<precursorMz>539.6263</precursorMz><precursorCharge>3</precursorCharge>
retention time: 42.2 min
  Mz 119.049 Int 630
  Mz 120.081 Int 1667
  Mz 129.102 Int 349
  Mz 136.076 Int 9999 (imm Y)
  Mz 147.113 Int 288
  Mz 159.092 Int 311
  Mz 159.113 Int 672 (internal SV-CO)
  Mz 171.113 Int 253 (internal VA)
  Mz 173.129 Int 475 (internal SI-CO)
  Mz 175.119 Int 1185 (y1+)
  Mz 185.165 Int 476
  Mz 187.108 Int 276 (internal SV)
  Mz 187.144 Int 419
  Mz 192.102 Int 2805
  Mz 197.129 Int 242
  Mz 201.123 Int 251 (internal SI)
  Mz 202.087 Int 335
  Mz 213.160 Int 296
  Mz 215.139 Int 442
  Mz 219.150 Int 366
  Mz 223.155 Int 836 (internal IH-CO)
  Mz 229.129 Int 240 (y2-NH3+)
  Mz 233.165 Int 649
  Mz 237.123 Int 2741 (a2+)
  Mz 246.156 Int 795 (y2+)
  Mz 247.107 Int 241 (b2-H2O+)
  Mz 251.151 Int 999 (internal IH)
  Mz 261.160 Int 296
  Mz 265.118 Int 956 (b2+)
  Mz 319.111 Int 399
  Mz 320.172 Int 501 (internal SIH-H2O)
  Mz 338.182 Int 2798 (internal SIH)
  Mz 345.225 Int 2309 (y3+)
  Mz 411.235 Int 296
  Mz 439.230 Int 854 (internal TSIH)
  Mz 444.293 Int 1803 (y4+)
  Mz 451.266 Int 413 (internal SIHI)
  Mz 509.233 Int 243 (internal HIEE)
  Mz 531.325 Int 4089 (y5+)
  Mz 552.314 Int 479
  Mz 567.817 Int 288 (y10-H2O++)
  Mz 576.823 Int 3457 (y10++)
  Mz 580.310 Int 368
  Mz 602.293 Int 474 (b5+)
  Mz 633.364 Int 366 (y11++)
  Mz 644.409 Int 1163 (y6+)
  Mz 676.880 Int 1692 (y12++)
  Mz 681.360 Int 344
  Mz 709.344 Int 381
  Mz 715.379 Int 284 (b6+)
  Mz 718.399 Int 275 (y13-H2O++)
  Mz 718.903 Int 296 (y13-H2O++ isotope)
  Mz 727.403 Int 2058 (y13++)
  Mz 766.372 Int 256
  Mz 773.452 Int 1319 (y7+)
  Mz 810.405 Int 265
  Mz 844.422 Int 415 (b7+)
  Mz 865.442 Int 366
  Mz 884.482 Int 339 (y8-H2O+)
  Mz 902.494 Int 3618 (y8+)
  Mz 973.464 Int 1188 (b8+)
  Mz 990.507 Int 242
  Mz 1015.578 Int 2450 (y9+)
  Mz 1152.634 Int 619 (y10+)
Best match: YTSIHIEELSVVAR 99%
Theoretical neutral mass: 1615.8570 Da | Precursor error: +0.1 ppm | Explained intensity: 80% | Bonds covered: 13 of 13 | Protein's organism: Cupriavidus necator | Measured neutral mass: 1615.857 Da | Order not shown by the fragments: none

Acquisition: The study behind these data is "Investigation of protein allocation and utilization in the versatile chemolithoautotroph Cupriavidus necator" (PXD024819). Taxon: Cupriavidus necator H16. Sample details: strain: H16 (DSM 428); genome: GCA_000009285.2; material: whole cells; setting: chemostat steady state; medium: minimal medium, ammonium limitation (fructose carbon source); dilution rate: 0.25 per hour. Protein digestion was performed with trypsin. Mass spectrometer Q Exactive HF, fragmentation HCD.